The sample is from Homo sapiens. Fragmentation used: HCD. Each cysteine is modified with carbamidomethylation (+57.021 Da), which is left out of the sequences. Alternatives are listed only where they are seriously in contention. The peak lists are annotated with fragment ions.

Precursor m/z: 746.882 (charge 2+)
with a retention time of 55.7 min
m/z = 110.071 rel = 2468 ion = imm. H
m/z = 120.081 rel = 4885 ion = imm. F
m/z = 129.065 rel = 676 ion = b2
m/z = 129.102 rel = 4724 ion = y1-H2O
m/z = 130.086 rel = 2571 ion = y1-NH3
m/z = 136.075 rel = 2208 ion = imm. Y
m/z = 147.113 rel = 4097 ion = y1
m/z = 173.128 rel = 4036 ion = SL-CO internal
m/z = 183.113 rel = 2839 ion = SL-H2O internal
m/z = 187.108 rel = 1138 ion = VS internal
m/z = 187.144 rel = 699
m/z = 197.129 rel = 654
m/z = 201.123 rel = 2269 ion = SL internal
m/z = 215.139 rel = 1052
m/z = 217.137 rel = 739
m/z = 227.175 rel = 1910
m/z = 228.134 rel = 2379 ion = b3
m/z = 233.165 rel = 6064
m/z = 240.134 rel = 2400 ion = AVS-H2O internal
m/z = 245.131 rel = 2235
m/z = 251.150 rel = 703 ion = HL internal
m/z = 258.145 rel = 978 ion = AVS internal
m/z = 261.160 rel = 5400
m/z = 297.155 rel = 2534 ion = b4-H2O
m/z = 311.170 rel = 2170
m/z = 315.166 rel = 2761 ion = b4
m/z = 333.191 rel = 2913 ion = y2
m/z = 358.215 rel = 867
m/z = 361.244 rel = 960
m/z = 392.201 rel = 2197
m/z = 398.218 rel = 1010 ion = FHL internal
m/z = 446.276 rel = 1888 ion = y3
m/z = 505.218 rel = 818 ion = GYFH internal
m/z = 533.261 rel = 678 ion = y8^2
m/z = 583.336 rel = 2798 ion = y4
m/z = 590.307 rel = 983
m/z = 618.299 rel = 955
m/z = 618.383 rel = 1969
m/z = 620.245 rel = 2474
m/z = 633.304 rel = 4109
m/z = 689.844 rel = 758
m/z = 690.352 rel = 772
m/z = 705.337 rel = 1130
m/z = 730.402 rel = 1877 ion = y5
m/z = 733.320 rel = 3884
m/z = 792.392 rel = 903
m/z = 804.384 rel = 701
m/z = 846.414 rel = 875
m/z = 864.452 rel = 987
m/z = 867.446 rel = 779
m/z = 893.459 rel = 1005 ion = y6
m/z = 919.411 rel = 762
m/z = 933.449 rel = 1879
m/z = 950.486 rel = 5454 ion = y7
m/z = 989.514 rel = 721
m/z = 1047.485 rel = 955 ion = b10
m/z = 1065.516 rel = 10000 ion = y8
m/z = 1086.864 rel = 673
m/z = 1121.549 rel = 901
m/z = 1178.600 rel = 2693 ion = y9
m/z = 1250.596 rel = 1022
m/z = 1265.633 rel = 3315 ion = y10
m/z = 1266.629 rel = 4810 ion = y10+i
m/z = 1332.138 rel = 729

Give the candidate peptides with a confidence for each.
{"GAVSLDGYFHLWK": "99%"}

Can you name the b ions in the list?
b2, b3, b4 and b10.

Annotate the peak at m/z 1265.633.
m/z 1265.633: y10, the last 10 residues (SLDGYFHLWK), charge 1+.